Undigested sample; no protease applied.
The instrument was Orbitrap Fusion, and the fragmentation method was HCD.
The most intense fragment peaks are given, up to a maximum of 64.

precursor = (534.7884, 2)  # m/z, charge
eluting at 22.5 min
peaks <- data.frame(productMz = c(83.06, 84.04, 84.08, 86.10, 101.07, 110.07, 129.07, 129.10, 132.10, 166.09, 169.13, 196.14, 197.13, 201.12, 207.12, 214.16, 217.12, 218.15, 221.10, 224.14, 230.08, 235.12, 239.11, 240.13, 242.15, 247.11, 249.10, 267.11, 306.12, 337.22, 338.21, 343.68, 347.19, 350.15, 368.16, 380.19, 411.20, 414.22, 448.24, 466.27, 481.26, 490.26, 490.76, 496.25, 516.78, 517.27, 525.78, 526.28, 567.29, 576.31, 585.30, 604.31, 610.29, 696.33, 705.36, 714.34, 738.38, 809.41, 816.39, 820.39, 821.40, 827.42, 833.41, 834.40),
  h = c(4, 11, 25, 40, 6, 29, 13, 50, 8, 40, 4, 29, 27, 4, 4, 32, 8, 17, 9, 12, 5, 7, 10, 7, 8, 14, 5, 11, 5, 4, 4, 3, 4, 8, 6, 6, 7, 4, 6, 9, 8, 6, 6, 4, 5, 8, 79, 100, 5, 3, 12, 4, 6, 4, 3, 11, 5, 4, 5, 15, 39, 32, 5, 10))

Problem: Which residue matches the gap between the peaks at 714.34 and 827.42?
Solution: Observed 113.08, residue mass 113.08, matched to leucine or isoleucine (L/I).

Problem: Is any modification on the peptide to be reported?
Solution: None.

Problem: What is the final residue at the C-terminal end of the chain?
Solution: Alanine (A).

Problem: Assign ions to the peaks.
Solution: y2 +KA at 218.15 | y3 +E at 347.19 | y4 +T at 448.24 | y5 +H at 585.30 | y6 +E at 714.34 | y7 +I at 827.42 | y7(2+) at 414.22 | b2 +QI at 242.15 | b8(2+) at 490.26 | y2-NH3 at 201.12 | y5-H2O at 567.29 | y6-H2O at 696.33 | y7-H2O at 809.41 | b2-H2O at 224.14 | b3-H2O at 337.22 | b3-NH3 at 338.21 | b4-H2O at 466.27 | b5-NH3 at 604.31 | b6-NH3 at 705.36 | b7-H2O at 833.41 | b7-NH3 at 834.40 | b8-H2O(2+) at 481.26 | a1 at 101.07 | a2 at 214.16 | precursor-H2O(2+) at 525.78 | precursor-NH3(2+) at 526.28 | int HT-H2O at 221.10 | int HT at 239.11 | int EH-H2O at 249.10 | int EH at 267.11 | int EHT-H2O at 350.15 | int EHT at 368.16 | int IEH at 380.19 | int HTEK at 496.25 | imm E-H2O at 84.04 | imm K-NH3 at 84.08 | imm L/I at 86.10 | imm H at 110.07

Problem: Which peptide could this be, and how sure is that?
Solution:
1. QIIEHTEKA (confidence 99%)

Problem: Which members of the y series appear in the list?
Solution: y2, y3, y4, y5, y6 and y7.

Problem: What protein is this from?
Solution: Diacylglycerol kinase delta (DGKD, Q16760), residues 622 to 630.

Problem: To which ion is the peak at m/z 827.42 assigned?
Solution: m/z 827.42 represents y7, namely the last 7 residues (IEHTEKA), charge 1+.